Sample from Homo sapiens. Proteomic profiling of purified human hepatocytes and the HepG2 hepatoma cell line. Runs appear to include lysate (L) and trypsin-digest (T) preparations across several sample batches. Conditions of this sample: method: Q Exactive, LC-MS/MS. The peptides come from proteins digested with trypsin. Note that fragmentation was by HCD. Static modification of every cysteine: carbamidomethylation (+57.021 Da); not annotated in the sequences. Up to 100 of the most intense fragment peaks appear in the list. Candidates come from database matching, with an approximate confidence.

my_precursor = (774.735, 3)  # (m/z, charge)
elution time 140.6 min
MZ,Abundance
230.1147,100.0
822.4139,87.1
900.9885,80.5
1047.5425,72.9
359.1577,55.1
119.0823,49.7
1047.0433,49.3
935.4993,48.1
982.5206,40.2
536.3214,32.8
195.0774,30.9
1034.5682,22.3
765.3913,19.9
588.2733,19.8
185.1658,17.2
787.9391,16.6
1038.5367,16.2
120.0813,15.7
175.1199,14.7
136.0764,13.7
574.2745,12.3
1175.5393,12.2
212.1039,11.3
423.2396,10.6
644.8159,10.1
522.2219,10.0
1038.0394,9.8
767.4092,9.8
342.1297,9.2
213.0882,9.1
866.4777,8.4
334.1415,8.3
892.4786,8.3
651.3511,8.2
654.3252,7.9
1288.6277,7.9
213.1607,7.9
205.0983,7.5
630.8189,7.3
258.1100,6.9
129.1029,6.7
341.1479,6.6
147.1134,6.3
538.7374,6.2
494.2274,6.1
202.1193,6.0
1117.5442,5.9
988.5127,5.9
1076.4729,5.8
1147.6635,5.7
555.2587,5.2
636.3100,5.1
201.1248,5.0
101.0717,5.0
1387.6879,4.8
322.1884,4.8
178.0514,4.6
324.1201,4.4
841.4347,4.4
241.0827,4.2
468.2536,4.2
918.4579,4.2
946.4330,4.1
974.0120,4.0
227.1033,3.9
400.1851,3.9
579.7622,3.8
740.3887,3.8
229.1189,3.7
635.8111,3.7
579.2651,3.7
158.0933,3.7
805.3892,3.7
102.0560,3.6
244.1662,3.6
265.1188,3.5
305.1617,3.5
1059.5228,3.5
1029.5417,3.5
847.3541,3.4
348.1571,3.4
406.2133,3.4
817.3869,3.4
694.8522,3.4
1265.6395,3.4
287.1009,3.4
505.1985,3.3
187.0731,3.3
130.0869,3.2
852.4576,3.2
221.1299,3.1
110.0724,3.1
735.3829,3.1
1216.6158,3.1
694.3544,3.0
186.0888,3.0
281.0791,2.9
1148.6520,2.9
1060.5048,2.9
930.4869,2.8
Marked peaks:
  101.0717 imm Q
  102.0560 imm E
  120.0813 imm F
  136.0764 imm Y
  158.0933 y1-NH3
  175.1199 y1
  185.1658 VI-CO internal
  187.0731 EG internal
  201.1248 DI-CO internal
  202.1193 a2
  212.1039 b2-H2O
  213.0882 b2-NH3
  213.1607 VI internal
  227.1033 PE internal
  229.1189 DI internal
  230.1147 b2
  258.1100 QE internal
  287.1009 GND internal
  305.1617 y2-NH3
  322.1884 y2
  341.1479 b3-H2O
  342.1297 b3-NH3
  359.1577 b3
  400.1851 IGND internal
  406.2133 y3-NH3
  423.2396 y3
  468.2536 y8++
  494.2274 a4
  505.1985 b4-NH3
  522.2219 b4
  536.3214 y4
  538.7374 b9++
  555.2587 PEGRD internal
  579.2651 b10-H2O++
  579.7622 b10-NH3++
  588.2733 b10++
  635.8111 b11-H2O++
  636.3100 b11-H2O++ iso1
  644.8159 b11++
  651.3511 y5
  654.3252 PEGRDV internal
  694.3544 b12++
  694.8522 b12++ iso1
  765.3913 y6
  787.9391 y14++
  805.3892 y7-NH3
  822.4139 y7
  852.4576 y15++
  892.4786 y16-NH3++
  900.9885 y16++
  935.4993 y8
  974.0120 y17-NH3++
  982.5206 y17++
  1034.5682 y9
  1038.0394 y18-H2O++
  1038.5367 y18-NH3++
  1047.0433 y18++
  1047.5425 y18++ iso1
  1076.4729 b9
  1147.6635 y10
  1175.5393 b10
  1288.6277 b11
  1387.6879 b12
Assignment: TQEYPEGRDVIVIGNDITFR, confident, 99%
PTMs: none; Elemental formula: C102H160N28O34; Calculated monoisotopic mass: 2321.1652 Da; Intensity explained: 80%; Cleavages seen: 16 of 19; Organism: Homo sapiens; Stretches of unproven order: T1-Q2, G7-D9